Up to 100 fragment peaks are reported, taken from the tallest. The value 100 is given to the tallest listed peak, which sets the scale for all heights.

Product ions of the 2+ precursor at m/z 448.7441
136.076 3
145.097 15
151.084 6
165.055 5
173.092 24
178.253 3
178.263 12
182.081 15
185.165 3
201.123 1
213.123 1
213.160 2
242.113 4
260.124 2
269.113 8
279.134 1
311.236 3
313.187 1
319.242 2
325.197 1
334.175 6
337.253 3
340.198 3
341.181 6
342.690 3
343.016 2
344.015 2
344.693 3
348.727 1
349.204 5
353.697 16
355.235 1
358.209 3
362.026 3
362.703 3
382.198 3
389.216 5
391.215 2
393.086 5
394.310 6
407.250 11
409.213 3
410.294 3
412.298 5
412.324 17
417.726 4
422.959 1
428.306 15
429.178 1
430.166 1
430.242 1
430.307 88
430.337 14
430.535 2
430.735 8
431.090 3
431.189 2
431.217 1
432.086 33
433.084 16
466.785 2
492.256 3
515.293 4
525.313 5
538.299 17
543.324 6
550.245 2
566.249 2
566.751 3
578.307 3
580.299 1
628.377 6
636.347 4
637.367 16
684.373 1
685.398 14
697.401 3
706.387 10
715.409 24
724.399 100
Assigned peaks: y1 +Y 182.081 | y2 +S 269.113 | y3 +L 382.198 | y4 +R 538.299 | y5 +V 637.367 | y6 +S 724.399 | y6++ 362.703 | b2 +TA 173.092 | b3 +S 260.124 | b5 +VR 515.293 | b6 +L 628.377 | b7 +S 715.409 | b7++ 358.209 | y6-H2O 706.387 | y6-H2O++ 353.697 | y7-H2O++ 389.216 | b3-H2O 242.113 | b4-H2O 341.181 | b7-H2O 697.401 | b7-H2O++ 349.204 | a2 145.097 | int. LS 201.123 | Imm-Y 136.076
First choice: TASVRLSY
Assignment confidence: 99%
Elemental formula: C39H65N11O13; Calculated mass: 895.4763 Da; Intensity explained: 45%; Bonds covered: 6 of 7; From protein: von Willebrand factor (VWF, P04275); Protein positions: 487-494; Precursor neutral mass: 895.474 Da; Residues whose order the peaks leave open: T1-A2

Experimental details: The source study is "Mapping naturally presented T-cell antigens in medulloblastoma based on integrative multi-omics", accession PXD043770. Source species: Homo sapiens. The analysis was done without digesting the sample with a protease. Measured on Orbitrap Fusion Lumos (CID).